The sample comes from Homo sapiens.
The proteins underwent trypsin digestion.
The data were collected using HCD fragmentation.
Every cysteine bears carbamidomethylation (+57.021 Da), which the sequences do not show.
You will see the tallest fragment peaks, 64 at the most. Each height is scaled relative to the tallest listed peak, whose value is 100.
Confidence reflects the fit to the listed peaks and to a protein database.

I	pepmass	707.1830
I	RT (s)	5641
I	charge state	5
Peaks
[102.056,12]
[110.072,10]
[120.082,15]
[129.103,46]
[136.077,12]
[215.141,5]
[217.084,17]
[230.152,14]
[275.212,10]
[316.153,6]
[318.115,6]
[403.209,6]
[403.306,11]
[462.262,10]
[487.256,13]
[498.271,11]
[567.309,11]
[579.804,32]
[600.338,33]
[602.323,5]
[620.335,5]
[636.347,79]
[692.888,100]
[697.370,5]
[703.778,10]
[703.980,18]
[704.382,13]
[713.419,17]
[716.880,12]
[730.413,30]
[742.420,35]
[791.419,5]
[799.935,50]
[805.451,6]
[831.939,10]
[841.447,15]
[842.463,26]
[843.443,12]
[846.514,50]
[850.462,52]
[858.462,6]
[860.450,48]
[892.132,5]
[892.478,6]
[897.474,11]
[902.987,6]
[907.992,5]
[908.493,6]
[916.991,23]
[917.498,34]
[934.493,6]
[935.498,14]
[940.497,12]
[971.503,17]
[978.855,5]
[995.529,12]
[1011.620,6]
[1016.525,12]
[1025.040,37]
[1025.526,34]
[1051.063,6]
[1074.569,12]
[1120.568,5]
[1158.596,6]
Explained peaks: 275.212 y2 +KK; 403.306 y3 +K; 730.413 y6 +PDD; 858.462 y7 +Q; 995.529 y8 +H; 498.271 y8(2+); 1158.596 y9 +Y; 579.804 y9(2+); 636.347 y10(2+) +L; 692.888 y11(2+) +I; 462.262 y11(3+); 742.420 y12(2+) +V; 799.935 y13(2+) +D; 850.462 y14(2+) +T; 567.309 y14(3+); 935.498 y16(2+) +GL; 805.451 y21(3+); 897.474 y23(3+) +EF; 940.497 y24(3+) +E; 230.152 b2 +TK; 487.256 b4 +EQ; 600.338 b5 +I; 713.419 b6 +L; 842.463 b7 +E; 971.503 b8 +E; 716.880 b12(2+); 831.939 b14(2+) +TE; 860.450 b15(2+) +G; 916.991 b16(2+) +L; 1025.040 b18(2+) +TD; 1074.569 b19(2+) +V; 892.132 b23(3+); 129.103 y1-H2O; 841.447 y7-NH3; 791.419 y13-NH3(2+); 907.992 b16-H2O(2+); 908.493 b16-NH3(2+); 1016.525 b18-NH3(2+); 703.778 parent-NH3(5+); 215.141 internal LT; 217.084 internal TD; 316.153 internal TDV; 102.056 Imm-E; 110.072 Imm-H; 120.082 Imm-F; 136.077 Imm-Y; 703.980 parent-NH3(5+)+i; 917.498 b16(2+)+i
Best match: TKEQILEEFSKVTEGLTDVILYHQPDDKKK
ID confidence: very strong
Not ruled out: -
Modifications: none
Source protein: Heterogeneous nuclear ribonucleoprotein Q (SYNCRIP, O60506)
Protein positions: 255-284
Neutral mass: 3530.879 Da
Order not shown by the fragments: T1-K2, E3-Q4, S10-V12, T13-E14, P25-D27